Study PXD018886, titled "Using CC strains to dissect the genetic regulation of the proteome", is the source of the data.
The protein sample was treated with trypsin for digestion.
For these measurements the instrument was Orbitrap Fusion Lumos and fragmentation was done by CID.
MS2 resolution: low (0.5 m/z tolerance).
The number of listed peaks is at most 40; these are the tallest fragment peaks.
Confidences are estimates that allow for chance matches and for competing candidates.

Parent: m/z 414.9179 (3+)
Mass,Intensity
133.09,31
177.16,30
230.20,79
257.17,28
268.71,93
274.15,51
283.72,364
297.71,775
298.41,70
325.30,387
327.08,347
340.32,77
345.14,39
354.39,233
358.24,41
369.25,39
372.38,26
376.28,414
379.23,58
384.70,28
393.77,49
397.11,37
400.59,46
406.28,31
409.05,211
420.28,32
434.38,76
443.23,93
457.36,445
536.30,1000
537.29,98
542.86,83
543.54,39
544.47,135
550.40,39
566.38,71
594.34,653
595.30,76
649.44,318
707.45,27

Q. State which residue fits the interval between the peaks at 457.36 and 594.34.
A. Gap of 136.98 observed, consistent with residue mass 137.06 for histidine (H).

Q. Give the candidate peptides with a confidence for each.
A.
* [TMT6plex]-GIGHLC[Carbamidomethyl]K[TMT6plex] (very high, 99%)

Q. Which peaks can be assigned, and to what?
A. 376.28 y1, 536.30 y2, 268.71 y2(2+), 649.44 y3, 325.30 y3(2+), 393.77 y4(2+), 457.36 b3, 594.34 b4, 297.71 b4(2+), 707.45 b5, 354.39 b5(2+), 434.38 b6(2+), 358.24 y1-H2O, 409.05 precursor-H2O(3+), 537.29 y2 13C, 595.30 b4 13C

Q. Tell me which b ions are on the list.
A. b3, b4, b5 and b6.